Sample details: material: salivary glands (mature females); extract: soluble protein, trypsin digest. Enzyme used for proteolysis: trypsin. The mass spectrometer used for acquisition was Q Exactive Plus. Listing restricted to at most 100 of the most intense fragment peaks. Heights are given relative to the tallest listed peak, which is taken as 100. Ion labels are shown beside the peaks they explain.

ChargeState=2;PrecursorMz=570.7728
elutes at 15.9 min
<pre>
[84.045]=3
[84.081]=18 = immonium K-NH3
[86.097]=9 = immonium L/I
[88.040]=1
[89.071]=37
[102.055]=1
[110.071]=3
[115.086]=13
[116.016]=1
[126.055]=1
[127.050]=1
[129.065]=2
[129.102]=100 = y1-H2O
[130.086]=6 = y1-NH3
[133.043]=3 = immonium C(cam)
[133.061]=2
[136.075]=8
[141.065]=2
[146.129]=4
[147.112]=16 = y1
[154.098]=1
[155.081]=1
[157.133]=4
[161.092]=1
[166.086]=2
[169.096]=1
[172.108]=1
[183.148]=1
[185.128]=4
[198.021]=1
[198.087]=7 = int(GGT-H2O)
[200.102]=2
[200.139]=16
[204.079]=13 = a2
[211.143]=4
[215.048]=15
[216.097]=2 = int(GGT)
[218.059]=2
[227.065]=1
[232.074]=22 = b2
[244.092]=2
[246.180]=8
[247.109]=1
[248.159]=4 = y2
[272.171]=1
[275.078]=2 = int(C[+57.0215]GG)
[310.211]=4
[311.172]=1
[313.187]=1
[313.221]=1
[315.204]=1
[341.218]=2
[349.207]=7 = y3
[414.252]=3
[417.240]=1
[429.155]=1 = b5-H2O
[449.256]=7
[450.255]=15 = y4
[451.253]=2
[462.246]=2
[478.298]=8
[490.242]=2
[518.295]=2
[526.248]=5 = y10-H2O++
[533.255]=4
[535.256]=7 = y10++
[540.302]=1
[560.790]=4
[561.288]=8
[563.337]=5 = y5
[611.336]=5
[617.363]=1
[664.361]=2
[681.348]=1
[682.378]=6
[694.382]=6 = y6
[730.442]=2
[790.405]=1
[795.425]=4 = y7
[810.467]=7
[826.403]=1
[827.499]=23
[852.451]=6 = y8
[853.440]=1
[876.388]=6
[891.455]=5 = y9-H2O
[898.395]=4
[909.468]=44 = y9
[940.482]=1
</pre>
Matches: {"AC[+57.0215]GGTMITTTK": "very high"}
Formula: C45H81N13O17S2; Explained intensity: 54%; Backbone bonds with an ion: 10 of 10; Residues whose order the peaks leave open: none